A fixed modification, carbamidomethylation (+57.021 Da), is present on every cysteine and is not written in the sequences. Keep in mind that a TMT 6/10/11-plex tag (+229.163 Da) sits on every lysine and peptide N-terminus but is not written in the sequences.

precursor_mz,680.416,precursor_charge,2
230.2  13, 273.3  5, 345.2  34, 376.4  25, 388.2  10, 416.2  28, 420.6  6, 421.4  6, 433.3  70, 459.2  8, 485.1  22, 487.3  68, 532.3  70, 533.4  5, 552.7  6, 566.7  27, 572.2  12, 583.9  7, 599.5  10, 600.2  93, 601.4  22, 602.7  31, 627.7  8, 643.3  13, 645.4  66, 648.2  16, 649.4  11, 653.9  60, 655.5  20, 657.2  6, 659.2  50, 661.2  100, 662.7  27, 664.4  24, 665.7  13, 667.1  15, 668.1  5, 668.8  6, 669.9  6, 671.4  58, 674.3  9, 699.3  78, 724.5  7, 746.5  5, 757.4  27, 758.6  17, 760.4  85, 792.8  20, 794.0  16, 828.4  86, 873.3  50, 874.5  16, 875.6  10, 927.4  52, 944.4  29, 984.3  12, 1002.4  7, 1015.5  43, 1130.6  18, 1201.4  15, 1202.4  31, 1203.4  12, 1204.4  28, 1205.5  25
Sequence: DAALVEVGK
P(correct): 99%
Molecular formula: C55[13C]8H108N12[15N]2O18
Bonds covered: 8 of 8
Protein match: Protein sidekick-2 (Sdk2, Q6V4S5)
Order not fixed by the main ion series: none
Peaks accounted for: 376.4 [y1], 433.3 [y2], 532.3 [y3], 661.2 [y4], 760.4 [y5], 873.3 [y6], 944.4 [y7], 1015.5 [y8], 345.2 [b1], 416.2 [b2], 487.3 [b3], 600.2 [b4], 699.3 [b5], 828.4 [b6], 927.4 [b7], 643.3 [y4-H2O], 388.2 [a2], 459.2 [a3], 671.4 [precursor-H2O^2], 533.4 [y3 iso1], 601.4 [b4 iso1]

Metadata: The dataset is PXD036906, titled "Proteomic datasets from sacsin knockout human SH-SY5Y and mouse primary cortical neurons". Material from Mus musculus was analysed. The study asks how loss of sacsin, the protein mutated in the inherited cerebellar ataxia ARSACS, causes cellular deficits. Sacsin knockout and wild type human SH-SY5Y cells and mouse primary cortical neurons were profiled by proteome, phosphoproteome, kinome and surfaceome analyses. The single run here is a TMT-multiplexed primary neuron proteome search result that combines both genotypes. Proteins were digested with trypsin. MS/MS fragmentation: CID. Fragment masses are of low resolution, good to about 0.5 m/z.